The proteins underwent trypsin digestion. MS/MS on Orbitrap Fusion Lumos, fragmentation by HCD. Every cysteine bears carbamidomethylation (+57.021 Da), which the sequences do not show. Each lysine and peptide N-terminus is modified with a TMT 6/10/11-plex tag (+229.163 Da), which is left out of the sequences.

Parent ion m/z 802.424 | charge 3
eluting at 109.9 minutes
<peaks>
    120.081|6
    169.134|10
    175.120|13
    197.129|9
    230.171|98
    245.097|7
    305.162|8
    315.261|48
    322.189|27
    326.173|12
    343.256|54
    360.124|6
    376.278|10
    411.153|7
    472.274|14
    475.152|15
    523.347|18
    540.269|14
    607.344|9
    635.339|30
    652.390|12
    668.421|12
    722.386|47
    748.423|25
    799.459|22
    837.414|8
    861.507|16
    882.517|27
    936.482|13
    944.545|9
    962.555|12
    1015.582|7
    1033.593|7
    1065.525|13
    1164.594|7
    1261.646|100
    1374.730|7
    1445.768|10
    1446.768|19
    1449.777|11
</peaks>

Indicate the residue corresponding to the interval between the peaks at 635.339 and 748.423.
Peak-to-peak difference 113.084; matches leucine or isoleucine (L/I), residue mass 113.084.

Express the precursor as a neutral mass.
M = (m/z − 1.00728) × 3 = 2404.250 Da.

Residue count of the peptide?
The peptide has 16 residues.

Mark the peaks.
376.278 y1 +K | 523.347 y2 +F | 652.390 y3 +E | 799.459 y4 +F | 472.274 b2 +QN | 635.339 b3 +Y | 748.423 b4 +I | 861.507 b5 +L | 962.555 b6 +T | 1033.593 b7 +A | 944.545 b6-18 | 1015.582 b7-18 | 607.344 a3 | 360.124 int PM[+15.9949]D | 475.152 int PM[+15.9949]DD | 120.081 imm(F) | 230.171 cleaved tag

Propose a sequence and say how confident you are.
  QNYILTAPM[+15.9949]DDVFEFK, 0.99
Likely interfering peptide: LPVEVDIASEFR/2 at m/z 802.45, with 175.120 y1 | 322.189 y2 | 668.421 b4 | 722.386 y6 | 837.414 y7 | 882.517 b6 | 936.482 y8 | 1065.525 y9 | 1164.594 y10 | 1261.646 y11